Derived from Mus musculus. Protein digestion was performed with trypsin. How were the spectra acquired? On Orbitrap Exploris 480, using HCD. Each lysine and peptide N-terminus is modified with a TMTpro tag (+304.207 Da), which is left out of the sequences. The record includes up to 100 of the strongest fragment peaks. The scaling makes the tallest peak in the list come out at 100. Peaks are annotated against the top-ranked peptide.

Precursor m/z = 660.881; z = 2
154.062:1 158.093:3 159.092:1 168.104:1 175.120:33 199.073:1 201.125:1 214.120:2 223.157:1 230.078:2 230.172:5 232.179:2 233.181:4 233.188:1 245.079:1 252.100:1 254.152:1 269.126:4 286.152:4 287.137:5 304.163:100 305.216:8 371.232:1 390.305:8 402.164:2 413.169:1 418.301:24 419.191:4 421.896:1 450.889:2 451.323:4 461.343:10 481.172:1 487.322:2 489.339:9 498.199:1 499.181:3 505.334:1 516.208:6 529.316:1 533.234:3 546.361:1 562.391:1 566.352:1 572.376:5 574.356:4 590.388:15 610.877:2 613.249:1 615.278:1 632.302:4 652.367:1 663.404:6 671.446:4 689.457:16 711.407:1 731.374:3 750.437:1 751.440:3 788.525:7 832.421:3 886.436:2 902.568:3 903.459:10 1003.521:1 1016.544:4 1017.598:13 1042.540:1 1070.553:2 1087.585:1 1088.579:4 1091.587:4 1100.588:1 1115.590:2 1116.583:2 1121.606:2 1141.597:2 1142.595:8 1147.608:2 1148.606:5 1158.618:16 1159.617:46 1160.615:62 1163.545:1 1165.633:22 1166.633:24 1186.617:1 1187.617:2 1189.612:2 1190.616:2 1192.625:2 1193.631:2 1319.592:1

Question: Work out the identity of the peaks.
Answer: y1-NH3 at 158.093 | y1 at 175.120 | internal TV at 201.125 | internal VN at 214.120 | internal ND at 230.078 | internal DE at 245.079 | y2-H2O at 286.152 | y2-NH3 at 287.137 | y2 at 304.163 | tag ion at 305.216 | internal ATVV at 371.232 | a1 at 390.305 | y3-NH3 at 402.164 | b1 at 418.301 | y3 at 419.191 | a2 at 461.343 | b2 at 489.339 | y4-NH3 at 516.208 | y4 at 533.234 | a3 at 562.391 | b3-H2O at 572.376 | b3 at 590.388 | y5-NH3 at 615.278 | y5 at 632.302 | precursor-NH3 2+ at 652.367 | b4-H2O at 671.446 | b4 at 689.457 | y6 at 731.374 | b5 at 788.525 | y7 at 832.421 | y8-NH3 at 886.436 | b6 at 902.568 | y8 at 903.459 | b7 at 1017.598

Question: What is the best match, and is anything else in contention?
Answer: LATVVNDER 0.99

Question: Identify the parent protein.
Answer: Pre-mRNA-splicing factor SYF1 (Xab2, Q9DCD2), residues 200 to 208.

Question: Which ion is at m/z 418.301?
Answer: What appears at m/z 418.301 is b1, namely the first residue (L), charge 1+.

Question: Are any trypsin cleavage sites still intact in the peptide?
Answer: None present.

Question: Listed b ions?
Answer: b1, b2, b3, b4, b5, b6 and b7.